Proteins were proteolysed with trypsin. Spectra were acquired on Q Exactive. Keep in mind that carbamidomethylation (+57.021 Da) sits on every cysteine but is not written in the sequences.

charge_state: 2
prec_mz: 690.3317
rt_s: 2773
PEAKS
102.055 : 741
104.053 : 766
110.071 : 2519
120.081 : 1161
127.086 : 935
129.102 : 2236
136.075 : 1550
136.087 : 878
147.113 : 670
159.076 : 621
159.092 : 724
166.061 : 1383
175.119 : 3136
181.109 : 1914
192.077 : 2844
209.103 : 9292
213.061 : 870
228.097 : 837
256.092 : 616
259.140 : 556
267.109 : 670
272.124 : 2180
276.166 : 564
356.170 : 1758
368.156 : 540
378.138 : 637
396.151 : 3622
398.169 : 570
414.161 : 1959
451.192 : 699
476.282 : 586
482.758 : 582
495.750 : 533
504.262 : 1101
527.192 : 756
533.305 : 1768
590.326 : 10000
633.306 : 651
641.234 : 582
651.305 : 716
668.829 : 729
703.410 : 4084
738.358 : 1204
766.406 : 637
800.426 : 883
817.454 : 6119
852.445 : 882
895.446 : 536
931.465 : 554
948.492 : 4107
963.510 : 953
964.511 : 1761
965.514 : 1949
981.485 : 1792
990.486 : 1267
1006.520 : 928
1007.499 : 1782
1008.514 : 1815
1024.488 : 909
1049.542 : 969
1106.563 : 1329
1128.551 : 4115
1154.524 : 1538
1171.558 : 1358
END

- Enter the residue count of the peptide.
  14 residues long.

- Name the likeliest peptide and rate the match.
  EGSGTMNLGGSLTR
Match probability: 0.99
Not ruled out: nothing close

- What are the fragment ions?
  m/z 102.055: a1
m/z 104.053: imm(M)
m/z 159.076: a2
m/z 175.119: y1
m/z 256.092: b3-H2O
m/z 259.140: y2-NH3
m/z 276.166: y2
m/z 414.161: b5-H2O
m/z 476.282: y4
m/z 533.305: y5
m/z 590.326: y6
m/z 703.410: y7
m/z 800.426: y8-NH3
m/z 817.454: y8
m/z 931.465: y9-NH3
m/z 948.492: y9
m/z 1049.542: y10
m/z 1106.563: y11

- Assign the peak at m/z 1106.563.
  For m/z 1106.563, the assignment is y11: the last 11 residues (GTMNLGGSLTR), charge 1+.

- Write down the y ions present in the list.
  y1, y2, y4, y5, y6, y7, y8, y9, y10 and y11.

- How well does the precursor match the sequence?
  The deviation from the calculated m/z of 690.3328 is -1.6 ppm.

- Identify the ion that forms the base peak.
  The identity of the m/z 590.326 peak is y6: the last 6 residues (GGSLTR), charge 1+.